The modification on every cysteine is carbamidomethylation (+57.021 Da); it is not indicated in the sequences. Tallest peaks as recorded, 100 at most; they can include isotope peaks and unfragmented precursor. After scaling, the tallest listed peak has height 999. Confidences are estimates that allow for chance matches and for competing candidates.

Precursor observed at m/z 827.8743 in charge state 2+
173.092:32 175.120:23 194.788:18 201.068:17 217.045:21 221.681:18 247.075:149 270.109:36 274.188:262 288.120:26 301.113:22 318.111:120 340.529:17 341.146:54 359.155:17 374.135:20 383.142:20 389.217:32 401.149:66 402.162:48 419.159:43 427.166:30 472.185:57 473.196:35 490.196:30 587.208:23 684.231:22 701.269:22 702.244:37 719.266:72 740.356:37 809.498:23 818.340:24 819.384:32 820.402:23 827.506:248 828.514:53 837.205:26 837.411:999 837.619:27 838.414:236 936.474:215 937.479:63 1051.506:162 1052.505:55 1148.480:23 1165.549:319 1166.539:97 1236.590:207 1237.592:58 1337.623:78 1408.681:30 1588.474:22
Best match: MDATANDVPSTYDVR (99%)
Molecular formula: C68H107N19O27S | Calculated monoisotopic mass: 1653.7305 Da | Precursor error: +2.2 ppm | Protein match: Protein disulfide-isomerase (RvY_09956-1, A0A1D1VIZ0) | Residues: 433-447 | Residues whose order the peaks leave open: M1-D2, S10-Y12
Ions assigned:
175.120 → y1
274.188 → y2
389.217 → y3
740.356 → y6
837.411 → y7
936.474 → y8
1051.506 → y9
1165.549 → y10
1236.590 → y11
1337.623 → y12
1408.681 → y13
247.075 → b2
318.111 → b3
419.159 → b4
490.196 → b5
719.266 → b7
818.340 → b8
401.149 → b4-H2O
472.185 → b5-H2O
587.208 → b6-NH3
702.244 → b7-NH3
173.092 → AT internal
270.109 → DAT-H2O internal
288.120 → DAT internal
301.113 → AND internal
359.155 → DATA internal
402.162 → TAND internal
838.414 → y7 iso1
937.479 → y8 iso1
1052.505 → y9 iso1
1237.592 → y11 iso1

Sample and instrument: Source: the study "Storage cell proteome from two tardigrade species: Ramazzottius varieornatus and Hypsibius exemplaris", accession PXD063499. Organisms in this study: Ramazzottius varieornatus and Hypsibius exemplaris. Conditions of this sample: material: storage cells; treatment: starved 48 h. The digestion used trypsin. Spectra from Orbitrap Exploris 480, fragmentation method HCD.